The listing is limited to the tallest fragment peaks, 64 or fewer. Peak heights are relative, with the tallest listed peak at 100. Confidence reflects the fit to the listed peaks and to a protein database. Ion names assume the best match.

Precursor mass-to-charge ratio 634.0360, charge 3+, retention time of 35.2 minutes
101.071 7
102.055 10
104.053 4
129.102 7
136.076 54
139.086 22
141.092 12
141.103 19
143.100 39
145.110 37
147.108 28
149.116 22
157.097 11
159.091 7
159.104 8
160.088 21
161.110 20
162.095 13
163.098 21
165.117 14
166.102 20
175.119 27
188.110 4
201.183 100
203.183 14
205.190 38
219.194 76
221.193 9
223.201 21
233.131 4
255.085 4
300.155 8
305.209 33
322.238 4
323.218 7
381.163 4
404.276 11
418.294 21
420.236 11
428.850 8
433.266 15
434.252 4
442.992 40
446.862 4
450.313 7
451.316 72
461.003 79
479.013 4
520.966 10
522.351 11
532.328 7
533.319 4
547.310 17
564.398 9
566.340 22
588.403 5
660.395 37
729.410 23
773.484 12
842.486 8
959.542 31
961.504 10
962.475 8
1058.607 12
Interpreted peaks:
- y1, 451.316
- y2, 566.340
- y3, 729.410
- y4, 842.486
- b1, 433.266
- b2, 547.310
- b3, 660.395
- b4, 773.484
- b6, 959.542
- b7, 1058.607
- internal IAD, 300.155
- imm. Q, 101.071
- imm. Y, 136.076
- tag ion, 305.209
What it could be:
1. (itraq8)-QNLIADVLYDK(itraq8) - 0.99
Modifications: an iTRAQ 8-plex tag on the N-terminus and an iTRAQ 8-plex tag on K11; Chemical formula: C72[13C]14H142N20[15N]2O25; Calculated mass: 1899.0927 Da; Mass error: -3.4 ppm; Matched intensity: 28%; Source protein: Ubiquitin carboxyl-terminal hydrolase 4 (A0A3Q1FAI7)

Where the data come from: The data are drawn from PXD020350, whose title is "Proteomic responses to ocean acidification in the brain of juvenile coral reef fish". Sample species: Acanthochromis polyacanthus. Recorded for this sample: material: whole brain; time: juvenile, 5 weeks old; extract: protein, tryptic peptides, SCX fractionated; mixed channels: control and elevated CO2 (short-term, long-term, inter-generational) for sensitive and tolerant parental phenotypes. Digestion protease: trypsin. Tandem mass spectra were obtained on Q Exactive HF.